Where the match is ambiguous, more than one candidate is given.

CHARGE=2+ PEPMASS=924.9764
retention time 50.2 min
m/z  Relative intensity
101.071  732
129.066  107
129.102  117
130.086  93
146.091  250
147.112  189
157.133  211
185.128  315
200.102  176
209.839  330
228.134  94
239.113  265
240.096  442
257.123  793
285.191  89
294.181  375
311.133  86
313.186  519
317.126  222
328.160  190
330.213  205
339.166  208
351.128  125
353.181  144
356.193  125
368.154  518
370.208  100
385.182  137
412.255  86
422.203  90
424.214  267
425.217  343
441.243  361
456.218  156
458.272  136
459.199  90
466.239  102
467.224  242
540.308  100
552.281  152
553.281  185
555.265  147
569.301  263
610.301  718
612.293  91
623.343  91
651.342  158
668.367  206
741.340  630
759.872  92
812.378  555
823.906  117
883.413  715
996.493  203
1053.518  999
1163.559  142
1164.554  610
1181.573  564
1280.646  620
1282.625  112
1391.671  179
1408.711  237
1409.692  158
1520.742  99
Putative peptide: LAQQQVQGLAAMGQMFK 98%
Monoisotopic mass: 1847.9386 Da | Intensity explained: 73% | Bond coverage: 15 of 16 | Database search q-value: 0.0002 | Neutral mass: 1847.938 Da | Residues the ladder does not order: L1-A2
Annotation:
101.071 → Imm-Q
129.102 → y1-18
130.086 → y1-17
147.112 → y1
157.133 → a2
185.128 → b2
200.102 → int(AQ)
228.134 → int(QV)
257.123 → int(QQ)
285.191 → a3
294.181 → y2
313.186 → b3
317.126 → int(MGQ)
328.160 → int(AQQ)
356.193 → int(QQV)
370.208 → int(QGLA)
385.182 → int(QQQ)
424.214 → b4-17
425.217 → y3
441.243 → b4
456.218 → int(AQQQ)
552.281 → b5-17
553.281 → y4
569.301 → b5
610.301 → y5
651.342 → b6-17
668.367 → b6
741.340 → y6
812.378 → y7
883.413 → y8
996.493 → y9
1053.518 → y10
1164.554 → y11-17
1181.573 → y11
1280.646 → y12
1391.671 → y13-17
1408.711 → y13

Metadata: Cleaved with trypsin. Recorded on Q Exactive HF.